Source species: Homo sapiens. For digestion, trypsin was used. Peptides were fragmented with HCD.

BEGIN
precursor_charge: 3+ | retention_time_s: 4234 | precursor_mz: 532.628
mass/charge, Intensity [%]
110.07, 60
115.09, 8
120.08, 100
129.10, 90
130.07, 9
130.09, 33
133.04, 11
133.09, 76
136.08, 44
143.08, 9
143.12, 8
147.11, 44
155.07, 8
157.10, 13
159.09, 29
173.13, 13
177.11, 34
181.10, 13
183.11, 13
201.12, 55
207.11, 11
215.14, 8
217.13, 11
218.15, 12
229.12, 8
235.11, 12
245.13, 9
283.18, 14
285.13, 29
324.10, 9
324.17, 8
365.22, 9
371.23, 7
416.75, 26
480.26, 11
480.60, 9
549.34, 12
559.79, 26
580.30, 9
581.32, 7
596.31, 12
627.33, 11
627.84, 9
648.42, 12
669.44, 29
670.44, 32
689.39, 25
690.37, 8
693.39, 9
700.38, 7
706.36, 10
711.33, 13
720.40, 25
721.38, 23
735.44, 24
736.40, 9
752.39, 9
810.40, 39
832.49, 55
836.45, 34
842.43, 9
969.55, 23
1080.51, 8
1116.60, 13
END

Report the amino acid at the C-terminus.
Lysine, symbol K.

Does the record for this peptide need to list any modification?
Yes. On the peptide: carbamylation on the N-terminus.

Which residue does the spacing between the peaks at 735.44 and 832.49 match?
The gap comes to 97.05. The residue that fits is proline (P), residue mass 97.05.

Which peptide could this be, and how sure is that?
[Carbamyl]-LSVHFHPSVALFAK - high, 99%

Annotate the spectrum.
110.07 imm. H; 120.08 imm. F; 129.10 a1; 130.09 y1-NH3; 147.11 y1; 157.10 b1; 183.11 y3^2; 201.12 y2-NH3; 218.15 y2; 285.13 internal HF; 324.17 internal SVH; 365.22 y3; 416.75 y8^2; 480.26 b4; 480.60 y13^3; 549.34 y5; 559.79 b10^2; 627.33 b5; 648.42 y6; 720.40 y13^2; 735.44 y7; 832.49 y8; 969.55 y9